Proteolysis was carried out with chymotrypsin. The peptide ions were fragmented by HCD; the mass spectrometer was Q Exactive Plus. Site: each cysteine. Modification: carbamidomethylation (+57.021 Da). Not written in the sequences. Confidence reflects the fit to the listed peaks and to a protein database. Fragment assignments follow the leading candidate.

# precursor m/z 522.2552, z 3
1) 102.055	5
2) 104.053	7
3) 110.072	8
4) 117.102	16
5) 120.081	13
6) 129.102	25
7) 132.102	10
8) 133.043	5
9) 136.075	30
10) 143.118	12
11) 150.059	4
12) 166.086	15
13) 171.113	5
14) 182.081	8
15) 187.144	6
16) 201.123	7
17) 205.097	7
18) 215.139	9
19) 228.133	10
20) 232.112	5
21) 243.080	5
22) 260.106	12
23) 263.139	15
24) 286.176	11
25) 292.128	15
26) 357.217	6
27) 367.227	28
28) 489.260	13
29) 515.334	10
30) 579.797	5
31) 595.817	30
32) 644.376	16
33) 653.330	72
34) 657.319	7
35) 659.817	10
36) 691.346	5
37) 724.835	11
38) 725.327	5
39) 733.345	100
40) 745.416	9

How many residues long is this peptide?
The peptide is 13 residues long.

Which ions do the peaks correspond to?
| m/z | ion |
|---|---|
| 166.086 | y1 |
| 367.227 | y6(2+) |
| 489.260 | y8(2+) |
| 595.817 | y10(2+) |
| 653.330 | y11(2+) |
| 733.345 | y12(2+) |
| 260.106 | b2 |
| 724.835 | y12-17(2+) |
| 232.112 | a2 |
| 102.055 | imm(E) |
| 120.081 | imm(F) |
| 133.043 | imm(C(cam)) |

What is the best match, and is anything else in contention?
  VCDNVEDARRIAF: 0.99

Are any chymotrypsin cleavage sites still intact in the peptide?
None present.